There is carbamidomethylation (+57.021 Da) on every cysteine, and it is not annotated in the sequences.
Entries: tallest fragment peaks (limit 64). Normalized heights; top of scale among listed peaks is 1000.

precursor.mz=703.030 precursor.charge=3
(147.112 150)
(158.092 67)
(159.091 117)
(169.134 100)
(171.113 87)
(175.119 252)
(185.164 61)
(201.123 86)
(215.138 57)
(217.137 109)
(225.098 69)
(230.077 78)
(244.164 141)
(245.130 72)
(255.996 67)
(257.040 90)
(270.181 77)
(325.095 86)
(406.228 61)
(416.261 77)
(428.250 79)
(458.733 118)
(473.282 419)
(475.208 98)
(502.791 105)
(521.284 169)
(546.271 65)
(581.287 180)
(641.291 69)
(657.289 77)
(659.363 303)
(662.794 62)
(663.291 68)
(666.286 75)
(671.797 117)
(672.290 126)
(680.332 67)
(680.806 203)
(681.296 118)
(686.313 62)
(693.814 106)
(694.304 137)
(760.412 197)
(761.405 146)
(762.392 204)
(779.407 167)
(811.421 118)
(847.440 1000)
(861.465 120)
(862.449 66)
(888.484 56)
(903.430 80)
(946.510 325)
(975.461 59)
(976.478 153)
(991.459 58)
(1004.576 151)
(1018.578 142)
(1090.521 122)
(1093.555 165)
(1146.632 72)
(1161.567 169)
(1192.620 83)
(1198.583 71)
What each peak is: y1-NH3 158.09, imm(W) 159.09, internal AV 171.11, y1 175.12, a2 185.16, internal DN 230.08, y4 416.26, y5 473.28, b5 521.28, b12²⁺ 581.29, y6 659.36, y7 760.41, b8 762.39, y8 847.44, b9 861.47, y9 946.51, b10 976.48, b11 1090.52, b12 1161.57
Proposed peptide: VIHGNPSGVDNAVSTWGGALR (secure)
Mods: none
Molecular formula: C91H143N29O29
Protein match: Mevalonate kinase (Mvk, Q9R008)
Residues: 195-215
Species: Mus musculus
Stretches of unproven order: V1-N5, P6-G8, G18-L20

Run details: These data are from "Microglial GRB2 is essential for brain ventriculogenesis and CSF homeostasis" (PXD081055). The sample was prepared from Mus musculus. Recorded for this sample: material: whole brain; genotype: wild type (Grb2 fl/fl control). Digestion protease: trypsin. Tandem mass spectra were obtained on Q Exactive Plus by means of HCD fragmentation.